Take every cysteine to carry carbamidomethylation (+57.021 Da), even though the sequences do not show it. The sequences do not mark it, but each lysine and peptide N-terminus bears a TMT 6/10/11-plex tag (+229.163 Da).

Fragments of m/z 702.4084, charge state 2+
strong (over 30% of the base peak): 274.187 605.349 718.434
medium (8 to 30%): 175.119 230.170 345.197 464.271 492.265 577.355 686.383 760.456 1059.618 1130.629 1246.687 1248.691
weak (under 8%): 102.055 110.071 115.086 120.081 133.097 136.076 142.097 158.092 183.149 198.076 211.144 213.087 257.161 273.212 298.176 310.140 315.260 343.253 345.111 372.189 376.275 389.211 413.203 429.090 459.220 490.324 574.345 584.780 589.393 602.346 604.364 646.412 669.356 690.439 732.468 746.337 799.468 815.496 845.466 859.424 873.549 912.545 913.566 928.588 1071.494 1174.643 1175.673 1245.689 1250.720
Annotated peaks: [(175.119, "y1 +R"), (274.187, "y2 +V"), (389.211, "y3 +D"), (686.383, "y6 +PIS"), (799.468, "y7 +L"), (912.545, "y8 +I"), (1059.618, "y9 +F"), (345.197, "b1 +D"), (492.265, "b2 +F"), (605.349, "b3 +I"), (718.434, "b4 +L"), (1130.629, "b8"), (158.092, "y1-NH3"), (257.161, "y2-NH3"), (372.189, "y3-NH3"), (459.220, "y4-NH3"), (669.356, "y6-NH3"), (464.271, "a2"), (577.355, "a3"), (690.439, "a4"), (183.149, "int. LP-CO"), (211.144, "int. LP"), (298.176, "int. PIS"), (413.203, "int. PISD"), (120.081, "Imm-F"), (230.170, "cleaved tag")]
Best hit: DFILPISDVR
ID confidence: 99%
Modified residues: only the fixed ones
Elemental formula: C62[13C]4H107N14[15N]O18
Calculated monoisotopic mass: 1402.8023 Da
Precursor mass error: -0.0 ppm
Bond coverage: 7 of 9
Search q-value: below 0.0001
Protein's organism: Rattus norvegicus
Observed mass: 1402.802 Da

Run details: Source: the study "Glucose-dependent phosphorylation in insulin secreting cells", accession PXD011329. Material from Rattus norvegicus was analysed. The study asks how glucose stimulation changes protein phosphorylation and kinase activity over time in insulin-secreting rat beta-cells. INS-1E cells were exposed to high glucose (16.7 mM) or kept at low glucose (2.5 mM) for 5, 30 and 60 min. Samples were TMT10plex-multiplexed, so each run holds several conditions, and both phospho-enriched and non-enriched fractions were analysed. Recorded for this sample: strain: INS-1E; material: cell lysate; medium: Krebs-Ringer bicarbonate HEPES buffer; multiplexed conditions: high glucose 16.7 mM and low glucose 2.5 mM at 5, 30 and 60 min. The protease used was trypsin. Mass spectrometer: LTQ Orbitrap Elite.